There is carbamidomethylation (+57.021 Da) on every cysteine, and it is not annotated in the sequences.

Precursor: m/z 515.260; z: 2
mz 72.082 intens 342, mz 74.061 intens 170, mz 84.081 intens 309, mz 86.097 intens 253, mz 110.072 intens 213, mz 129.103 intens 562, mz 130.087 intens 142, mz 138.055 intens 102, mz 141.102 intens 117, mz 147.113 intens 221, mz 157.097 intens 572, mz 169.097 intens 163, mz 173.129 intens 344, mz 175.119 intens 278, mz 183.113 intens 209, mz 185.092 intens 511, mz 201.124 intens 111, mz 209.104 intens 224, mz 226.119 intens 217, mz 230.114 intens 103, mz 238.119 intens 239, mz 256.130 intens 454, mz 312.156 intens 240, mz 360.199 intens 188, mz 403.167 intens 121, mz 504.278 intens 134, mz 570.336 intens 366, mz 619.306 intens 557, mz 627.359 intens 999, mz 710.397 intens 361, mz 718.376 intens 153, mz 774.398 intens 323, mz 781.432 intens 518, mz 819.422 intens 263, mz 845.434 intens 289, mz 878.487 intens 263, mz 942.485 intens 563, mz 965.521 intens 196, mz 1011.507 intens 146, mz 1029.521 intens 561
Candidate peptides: {"SPAM[Oxidation]GPIANR": "99%"}
Modifications: oxidation on M4
Elemental formula: C42H72N14O14S
Cleavages seen: 7 of 9
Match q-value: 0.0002
Assignments:
86.097 → imm. L/I
141.102 → internal-PA-CO
157.097 → a2
169.097 → internal-PA
175.119 → y1
185.092 → b2
238.119 → b3-H2O
256.130 → b3
360.199 → y3
403.167 → b4
570.336 → y5
627.359 → y6
710.397 → y7-CH4SO
774.398 → y7
781.432 → y8-CH4SO
845.434 → y8
878.487 → y9-CH4SO
942.485 → y9
1029.521 → prec

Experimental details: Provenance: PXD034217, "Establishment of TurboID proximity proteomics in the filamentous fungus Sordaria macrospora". The sample comes from Sordaria macrospora. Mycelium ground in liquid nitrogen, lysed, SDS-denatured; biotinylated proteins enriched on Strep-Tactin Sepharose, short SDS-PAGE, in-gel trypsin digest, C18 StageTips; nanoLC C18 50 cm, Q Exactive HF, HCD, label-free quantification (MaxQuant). Conditions of this sample: material: mycelium; medium: Sordaria Westergaard's medium with 50 nM biotin and 40 mg/L arginine; time: 4 days growth; treatment: biotin boost 10 µM, 30 min; extract: biotin affinity purification (Strep-Tactin). Enzyme: trypsin. Measurements were performed with Q Exactive HF as the instrument. Fragments with a clear isotope pattern were recalculated as singly charged ions.